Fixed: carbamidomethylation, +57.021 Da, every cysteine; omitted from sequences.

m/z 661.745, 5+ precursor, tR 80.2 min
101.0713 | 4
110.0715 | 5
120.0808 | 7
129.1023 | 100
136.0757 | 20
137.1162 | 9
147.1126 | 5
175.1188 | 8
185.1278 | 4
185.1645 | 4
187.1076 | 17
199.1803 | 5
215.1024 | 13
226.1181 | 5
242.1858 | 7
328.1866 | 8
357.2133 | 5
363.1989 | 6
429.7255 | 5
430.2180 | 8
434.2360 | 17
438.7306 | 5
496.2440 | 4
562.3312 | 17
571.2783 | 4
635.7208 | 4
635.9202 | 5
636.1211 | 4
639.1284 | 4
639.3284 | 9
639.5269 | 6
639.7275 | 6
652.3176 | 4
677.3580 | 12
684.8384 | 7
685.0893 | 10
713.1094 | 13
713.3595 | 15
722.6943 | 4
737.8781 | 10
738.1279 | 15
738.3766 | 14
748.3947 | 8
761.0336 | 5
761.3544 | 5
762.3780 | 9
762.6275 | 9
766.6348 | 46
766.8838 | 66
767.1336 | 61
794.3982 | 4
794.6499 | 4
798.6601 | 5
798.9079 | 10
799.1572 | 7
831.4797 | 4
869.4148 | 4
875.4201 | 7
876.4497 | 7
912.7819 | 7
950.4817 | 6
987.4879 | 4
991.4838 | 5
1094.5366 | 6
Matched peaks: 175.1188 is y1 +R | 363.1989 is y3 +ST | 434.2360 is y4 +A | 562.3312 is y5 +K | 677.3580 is y6 +D | 748.3947 is y7 +A | 876.4497 is y8 +Q | 438.7306 is y8++ | 991.4838 is y9 +D | 496.2440 is y9++ | 722.6943 is y18+++ | 761.0336 is y19+++ +D | 912.7819 is y23+++ | 950.4817 is y24+++ +L | 639.1284 is y27^5 +KDV | 242.1858 is b2 +LK | 357.2133 is b3 +D | 429.7255 is y8-H2O++ | 430.2180 is y8-NH3++ | 328.1866 is internal DVL | 101.0713 is imm. Q | 136.0757 is imm. Y | 639.3284 is y27^5 isotope | 639.5269 is y27^5 2nd isotope | 639.7275 is y27^5 3rd isotope
Rank 1: LKDVLLQVDDERRNAEQYKDQADKASTR [very strong]
Modifications: none
Chemical formula: C138H230N44O50
Calculated monoisotopic mass: 3303.6807 Da
Matched intensity: 27%
Cleavages seen: 15 of 27
Taxon: Homo sapiens

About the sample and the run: Sample from Homo sapiens. Conditions of this sample: material: breast tumour tissue (FFPE) spiked with super-SILAC mix. Digested with trypsin. The fragmentation method was HCD.